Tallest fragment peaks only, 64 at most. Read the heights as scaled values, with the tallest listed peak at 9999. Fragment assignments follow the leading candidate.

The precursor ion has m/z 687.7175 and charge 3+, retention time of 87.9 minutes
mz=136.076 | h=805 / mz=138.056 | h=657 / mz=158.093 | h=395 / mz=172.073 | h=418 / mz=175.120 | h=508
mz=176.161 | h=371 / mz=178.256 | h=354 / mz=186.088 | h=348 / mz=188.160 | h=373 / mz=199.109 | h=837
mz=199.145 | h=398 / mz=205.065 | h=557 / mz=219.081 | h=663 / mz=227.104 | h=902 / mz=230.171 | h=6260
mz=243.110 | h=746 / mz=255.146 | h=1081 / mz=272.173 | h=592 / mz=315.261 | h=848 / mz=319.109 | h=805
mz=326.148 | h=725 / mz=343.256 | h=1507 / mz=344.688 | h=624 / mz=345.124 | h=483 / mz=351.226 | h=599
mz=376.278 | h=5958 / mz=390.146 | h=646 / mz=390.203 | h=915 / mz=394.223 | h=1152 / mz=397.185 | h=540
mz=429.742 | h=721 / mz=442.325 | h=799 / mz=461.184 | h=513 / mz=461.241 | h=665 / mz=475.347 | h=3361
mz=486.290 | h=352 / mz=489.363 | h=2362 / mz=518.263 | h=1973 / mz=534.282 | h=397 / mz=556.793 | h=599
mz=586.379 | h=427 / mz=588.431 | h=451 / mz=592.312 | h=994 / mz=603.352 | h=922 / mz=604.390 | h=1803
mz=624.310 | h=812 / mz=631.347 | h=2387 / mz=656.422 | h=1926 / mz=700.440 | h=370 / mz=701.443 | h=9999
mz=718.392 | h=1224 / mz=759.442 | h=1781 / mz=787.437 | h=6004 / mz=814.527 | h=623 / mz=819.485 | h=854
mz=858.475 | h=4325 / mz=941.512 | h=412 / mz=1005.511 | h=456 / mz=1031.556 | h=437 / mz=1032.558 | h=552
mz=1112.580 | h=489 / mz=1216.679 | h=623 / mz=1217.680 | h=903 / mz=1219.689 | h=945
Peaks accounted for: {"internal NA-28": 158.093, "internal GN": 172.073, "internal NA": 186.088, "internal PE-28": 199.109, "internal M[+15.9949]G": 205.065, "internal AM[+15.9949]": 219.081, "internal PE": 227.104, "whole tag": 230.171, "internal GNA": 243.110, "internal M[+15.9949]GN": 319.109, "y4^2+": 351.226, "y1": 376.278, "internal AM[+15.9949]GN": 390.146, "b1": 390.203, "b2": 461.241, "y2": 475.347, "b3": 518.263, "y3-18": 586.379, "a4": 603.352, "y3": 604.390, "b4": 631.347, "y4": 701.443, "a6": 759.442, "b6": 787.437, "y5": 814.527, "b7": 858.475, "b8-64": 941.512, "b8": 1005.511, "b10-64": 1112.580}
Suggested sequence: [+229.1629]-C[+57.0215]AGLGVAM[+15.9949]GNALPEVK[+229.1629] (high)
Calculated monoisotopic mass: 2060.1164 Da
Precursor error: +6.9 ppm
Share of listed intensity explained: 67%
Backbone bonds with an ion: 12 of 15
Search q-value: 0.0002
From protein: Cof-like hydrolase (Dhaf_4730, B8FYX3)
Location: 227-242
Taxon: Desulfitobacterium hafniense
Residues whose order the peaks leave open: G5-V6, G9-A11

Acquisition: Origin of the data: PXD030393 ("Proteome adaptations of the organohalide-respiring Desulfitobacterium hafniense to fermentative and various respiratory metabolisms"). Sample organism: Desulfitobacterium hafniense DCB-2. Experimental condition: strain: DCB-2; material: cells; extract: OFF-Gel peptide fraction; fraction: 07. Protease: trypsin. Acquired on Orbitrap Fusion Lumos with HCD.